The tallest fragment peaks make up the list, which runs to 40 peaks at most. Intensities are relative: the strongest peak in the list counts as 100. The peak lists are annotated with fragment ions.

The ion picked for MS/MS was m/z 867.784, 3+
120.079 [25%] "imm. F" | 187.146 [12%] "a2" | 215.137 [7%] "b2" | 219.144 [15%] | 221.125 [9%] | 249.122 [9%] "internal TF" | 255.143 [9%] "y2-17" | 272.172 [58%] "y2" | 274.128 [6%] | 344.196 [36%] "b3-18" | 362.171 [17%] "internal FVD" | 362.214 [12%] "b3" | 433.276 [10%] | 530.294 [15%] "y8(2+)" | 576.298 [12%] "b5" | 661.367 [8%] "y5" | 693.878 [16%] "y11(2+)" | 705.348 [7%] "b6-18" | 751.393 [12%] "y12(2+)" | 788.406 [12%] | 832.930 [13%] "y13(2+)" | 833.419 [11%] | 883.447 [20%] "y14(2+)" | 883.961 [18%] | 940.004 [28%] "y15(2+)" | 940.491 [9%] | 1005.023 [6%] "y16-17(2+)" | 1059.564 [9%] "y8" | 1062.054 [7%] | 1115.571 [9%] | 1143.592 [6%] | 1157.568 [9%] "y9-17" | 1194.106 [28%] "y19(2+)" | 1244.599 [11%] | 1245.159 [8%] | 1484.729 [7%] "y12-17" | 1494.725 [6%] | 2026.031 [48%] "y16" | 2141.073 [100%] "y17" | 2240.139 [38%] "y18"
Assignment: LTFVDFLTYDVLDQNRIFEPR
How sure: high
Theoretical neutral mass: 2600.3275 Da | Backbone bonds with an ion: 12 of 20 | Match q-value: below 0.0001 | Precursor neutral mass: 2600.330 Da | Residues whose order the peaks leave open: L1-T2, V11-D13, Q14-R16, I17-E19, P20-R21

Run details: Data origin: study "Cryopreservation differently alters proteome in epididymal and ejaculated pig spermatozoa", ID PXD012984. Sample organism: Sus scrofa domesticus. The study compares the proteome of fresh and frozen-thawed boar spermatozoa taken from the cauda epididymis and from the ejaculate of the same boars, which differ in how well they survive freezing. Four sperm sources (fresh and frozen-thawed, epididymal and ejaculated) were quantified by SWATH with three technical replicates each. The sample: material: spermatozoa. Proteolysis was carried out with trypsin. Instrument = TripleTOF 5600.